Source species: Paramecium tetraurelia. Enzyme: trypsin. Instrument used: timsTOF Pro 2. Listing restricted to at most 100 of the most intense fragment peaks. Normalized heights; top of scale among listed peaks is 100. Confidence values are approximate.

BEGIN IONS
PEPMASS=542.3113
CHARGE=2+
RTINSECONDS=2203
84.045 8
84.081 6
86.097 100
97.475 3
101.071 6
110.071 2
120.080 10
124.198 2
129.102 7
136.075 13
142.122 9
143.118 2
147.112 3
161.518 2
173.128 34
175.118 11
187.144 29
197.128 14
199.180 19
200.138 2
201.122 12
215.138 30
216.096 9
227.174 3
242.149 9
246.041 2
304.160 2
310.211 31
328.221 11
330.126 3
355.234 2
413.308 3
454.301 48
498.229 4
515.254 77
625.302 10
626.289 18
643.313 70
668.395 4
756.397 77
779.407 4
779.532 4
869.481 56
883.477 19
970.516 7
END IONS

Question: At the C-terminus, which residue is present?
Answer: Arginine (R).

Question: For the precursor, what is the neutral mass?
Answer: 1082.608 Da [(m/z − 1.00728) × 2].

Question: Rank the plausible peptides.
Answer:
1. LTIIQPNER - high

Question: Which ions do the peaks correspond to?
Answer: 84.05 [Imm-E-H2O] | 86.10 [Imm-L/I] | 101.07 [Imm-Q] | 175.12 [y1] | 187.14 [a2] | 197.13 [b2-H2O] | 199.18 [int II-CO] | 215.14 [b2] | 227.17 [int II] | 242.15 [int IQ] | 304.16 [y2] | 310.21 [b3-H2O] | 328.22 [b3] | 355.23 [int IIQ] | 498.23 [y4-NH3] | 515.25 [y4] | 625.30 [y5-H2O] | 626.29 [y5-NH3] | 643.31 [y5] | 756.40 [y6] | 869.48 [y7]